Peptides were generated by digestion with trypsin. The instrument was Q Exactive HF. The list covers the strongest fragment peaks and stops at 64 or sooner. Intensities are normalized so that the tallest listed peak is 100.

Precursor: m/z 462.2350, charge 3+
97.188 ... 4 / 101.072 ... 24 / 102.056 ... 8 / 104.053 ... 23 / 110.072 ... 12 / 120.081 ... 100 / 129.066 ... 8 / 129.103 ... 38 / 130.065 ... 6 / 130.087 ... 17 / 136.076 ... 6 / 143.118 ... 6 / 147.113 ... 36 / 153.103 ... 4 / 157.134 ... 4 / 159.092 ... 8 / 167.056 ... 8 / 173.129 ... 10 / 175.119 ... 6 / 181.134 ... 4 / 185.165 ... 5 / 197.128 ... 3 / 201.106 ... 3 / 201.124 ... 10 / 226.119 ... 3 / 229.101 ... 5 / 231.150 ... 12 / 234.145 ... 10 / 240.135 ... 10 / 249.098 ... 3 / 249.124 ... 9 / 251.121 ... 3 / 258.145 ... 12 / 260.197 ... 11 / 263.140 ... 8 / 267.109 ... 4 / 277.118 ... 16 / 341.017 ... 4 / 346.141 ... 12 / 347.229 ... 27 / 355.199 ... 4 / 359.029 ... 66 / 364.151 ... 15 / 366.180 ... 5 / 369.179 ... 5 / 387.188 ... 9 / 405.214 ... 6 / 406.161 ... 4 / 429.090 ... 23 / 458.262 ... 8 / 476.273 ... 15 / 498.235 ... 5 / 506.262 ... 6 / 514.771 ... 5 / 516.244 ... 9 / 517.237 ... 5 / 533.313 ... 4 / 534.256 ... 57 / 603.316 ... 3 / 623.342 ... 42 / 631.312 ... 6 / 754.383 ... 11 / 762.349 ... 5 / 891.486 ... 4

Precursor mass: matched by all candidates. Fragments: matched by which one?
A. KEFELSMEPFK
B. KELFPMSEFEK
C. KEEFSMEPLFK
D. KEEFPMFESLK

Answer: D
A count of matched b and y ions gives 4 for A, 2 for B, 4 for C and 11 for D.

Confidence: 99%
Annotated peaks: 102.056 imm(E) | 104.053 imm(M) | 120.081 imm(F) | 129.103 y1-H2O | 130.087 y1-NH3 | 147.113 y1 | 173.129 internal SL-CO | 201.106 internal PM-CO | 201.124 internal SL | 229.101 internal PM | 240.135 b2-H2O | 249.124 internal EF-CO | 258.145 b2 | 260.197 y2 | 277.118 internal EF | 346.141 internal FES-H2O | 347.229 y3 | 364.151 internal FES | 369.179 b3-H2O | 387.188 b3 | 406.161 internal EEF | 458.262 y4-H2O | 476.273 y4 | 506.262 a4 | 516.244 b4-H2O | 534.256 b4 | 603.316 a5 | 623.342 y5 | 631.312 b5 | 754.383 y6 | 762.349 b6